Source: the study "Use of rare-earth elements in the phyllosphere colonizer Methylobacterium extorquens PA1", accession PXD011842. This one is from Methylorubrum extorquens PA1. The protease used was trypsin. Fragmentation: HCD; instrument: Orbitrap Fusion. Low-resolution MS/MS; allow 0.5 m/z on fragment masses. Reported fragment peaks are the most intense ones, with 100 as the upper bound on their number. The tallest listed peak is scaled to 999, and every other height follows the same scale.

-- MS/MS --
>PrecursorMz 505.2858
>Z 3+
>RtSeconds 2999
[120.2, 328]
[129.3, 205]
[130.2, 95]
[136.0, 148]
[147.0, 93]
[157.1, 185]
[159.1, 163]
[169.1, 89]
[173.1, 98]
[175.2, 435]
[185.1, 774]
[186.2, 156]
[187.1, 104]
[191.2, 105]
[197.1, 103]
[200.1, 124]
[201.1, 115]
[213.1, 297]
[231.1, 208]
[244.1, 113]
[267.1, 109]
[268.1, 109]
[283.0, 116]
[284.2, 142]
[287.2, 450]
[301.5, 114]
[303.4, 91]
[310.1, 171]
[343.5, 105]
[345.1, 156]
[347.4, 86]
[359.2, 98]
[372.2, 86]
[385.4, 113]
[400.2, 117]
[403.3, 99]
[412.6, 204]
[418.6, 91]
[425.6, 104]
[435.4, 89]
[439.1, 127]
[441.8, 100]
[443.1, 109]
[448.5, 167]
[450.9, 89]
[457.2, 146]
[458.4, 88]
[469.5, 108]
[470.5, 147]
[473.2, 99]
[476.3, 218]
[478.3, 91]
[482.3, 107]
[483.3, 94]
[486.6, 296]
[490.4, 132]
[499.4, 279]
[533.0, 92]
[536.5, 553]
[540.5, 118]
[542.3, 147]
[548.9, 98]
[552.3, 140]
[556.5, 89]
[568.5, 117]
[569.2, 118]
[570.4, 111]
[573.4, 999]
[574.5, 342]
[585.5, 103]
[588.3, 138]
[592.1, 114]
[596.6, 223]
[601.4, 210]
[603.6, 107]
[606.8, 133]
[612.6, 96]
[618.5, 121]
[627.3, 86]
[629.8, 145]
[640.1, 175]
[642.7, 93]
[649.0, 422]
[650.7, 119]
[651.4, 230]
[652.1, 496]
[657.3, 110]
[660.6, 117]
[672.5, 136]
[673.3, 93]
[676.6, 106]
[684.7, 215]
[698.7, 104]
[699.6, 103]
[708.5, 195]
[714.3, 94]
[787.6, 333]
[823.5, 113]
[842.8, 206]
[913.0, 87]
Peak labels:
y1: 175.2
y4: 476.3
y5: 573.4
y5^2+: 287.2
y6: 672.5
y7: 787.6
y10^2+: 536.5
y12^2+: 651.4
b2: 213.1
b5: 542.3
b11^2+: 585.5
a2: 185.1
y5 isotope: 574.5
Ranked matches:
  VLTEVGKDVPMVAR | very high
Mods: none
Elemental formula: C66H116N18O20S
Precursor mass error: +1.4 ppm
Intensity explained: 30%